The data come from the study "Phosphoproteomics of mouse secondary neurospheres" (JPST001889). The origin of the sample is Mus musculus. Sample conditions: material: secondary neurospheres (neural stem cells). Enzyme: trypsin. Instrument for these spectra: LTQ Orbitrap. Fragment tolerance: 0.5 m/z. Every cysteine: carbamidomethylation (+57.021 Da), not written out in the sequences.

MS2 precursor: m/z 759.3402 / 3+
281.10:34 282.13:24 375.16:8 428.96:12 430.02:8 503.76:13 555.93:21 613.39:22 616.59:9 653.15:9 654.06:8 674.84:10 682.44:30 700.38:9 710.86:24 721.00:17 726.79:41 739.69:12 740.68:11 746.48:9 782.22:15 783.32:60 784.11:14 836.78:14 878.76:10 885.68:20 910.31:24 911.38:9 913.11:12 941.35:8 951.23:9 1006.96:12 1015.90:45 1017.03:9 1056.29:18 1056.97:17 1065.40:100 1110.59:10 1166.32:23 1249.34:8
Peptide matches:
1. SLDS[Phospho]DLSDGPVTVQEFMEVK 45%
2. S[Phospho]LDSDLSDGPVTVQEFMEVK 40%
Protein: GIT ArfGAP 2 (Git2, E9PVA6); Location: 415-434; Precursor neutral mass: 2274.999 Da
Peak labels (first sequence):
281.10 34 n/a
282.13 24 n/a
375.16 8 y3
428.96 12 n/a
430.02 8 n/a
503.76 13 n/a
555.93 21 y9 2+
613.39 22 n/a
616.59 9 n/a
653.15 9 y5
654.06 8 n/a
674.84 10 b13-H2O 2+
682.44 30 y12 2+
700.38 9 n/a
710.86 24 n/a
721.00 17 n/a
726.79 41 prec-H3PO4 3+
739.69 12 y13 2+
740.68 11 n/a
746.48 9 n/a
782.22 15 y6
783.32 60 y14 2+
784.11 14 n/a
836.78 14 b16-H3PO4 2+
878.76 10 n/a
885.68 20 b16 2+
910.31 24 y7
911.38 9 y7 13C
913.11 12 b8
941.35 8 n/a
951.23 9 b17 2+
1006.96 12 b18-H2O 2+
1015.90 45 b18 2+
1017.03 9 n/a
1056.29 18 b19-H2O 2+
1056.97 17 n/a
1065.40 100 b19 2+
1110.59 10 n/a
1166.32 23 b11
1249.34 8 b12-H2O